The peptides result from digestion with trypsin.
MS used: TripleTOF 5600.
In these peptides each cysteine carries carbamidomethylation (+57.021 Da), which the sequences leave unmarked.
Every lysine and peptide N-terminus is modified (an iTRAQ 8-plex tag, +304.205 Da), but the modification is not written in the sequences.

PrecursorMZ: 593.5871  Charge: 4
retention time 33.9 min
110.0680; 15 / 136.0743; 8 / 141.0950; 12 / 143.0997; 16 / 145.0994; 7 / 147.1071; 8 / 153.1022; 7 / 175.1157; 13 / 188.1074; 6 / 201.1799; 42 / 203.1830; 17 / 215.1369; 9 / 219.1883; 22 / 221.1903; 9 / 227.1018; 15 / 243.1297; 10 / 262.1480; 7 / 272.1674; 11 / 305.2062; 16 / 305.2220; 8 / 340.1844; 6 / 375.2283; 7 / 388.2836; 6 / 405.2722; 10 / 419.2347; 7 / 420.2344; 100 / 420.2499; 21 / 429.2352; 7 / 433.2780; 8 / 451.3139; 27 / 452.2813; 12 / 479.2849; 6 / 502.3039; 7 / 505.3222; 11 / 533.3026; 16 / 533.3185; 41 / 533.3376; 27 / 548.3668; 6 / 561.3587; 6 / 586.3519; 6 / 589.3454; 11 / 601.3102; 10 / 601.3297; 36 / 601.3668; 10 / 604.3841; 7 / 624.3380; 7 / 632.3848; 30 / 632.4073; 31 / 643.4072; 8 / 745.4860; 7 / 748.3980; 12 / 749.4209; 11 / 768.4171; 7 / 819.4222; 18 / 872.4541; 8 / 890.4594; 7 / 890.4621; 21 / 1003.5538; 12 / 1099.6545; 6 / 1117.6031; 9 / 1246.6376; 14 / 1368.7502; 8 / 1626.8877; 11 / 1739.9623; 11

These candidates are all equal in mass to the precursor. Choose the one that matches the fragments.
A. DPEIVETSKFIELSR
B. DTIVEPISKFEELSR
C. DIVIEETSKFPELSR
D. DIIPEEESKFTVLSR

Candidate C, DIVIEETSKFPELSR.

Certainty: very strong
Explained peaks:
175.1157  y1
262.1480  y2
340.1844  internal PEL
375.2283  y3
420.2344  b1
505.3222  a2
533.3185  b2
601.3297  y5
604.3841  a3
632.3848  b3
745.4860  b4
748.3980  y6
749.4209  y10++
1003.5538  b6
1368.7502  y9
1626.8877  y11
1739.9623  y12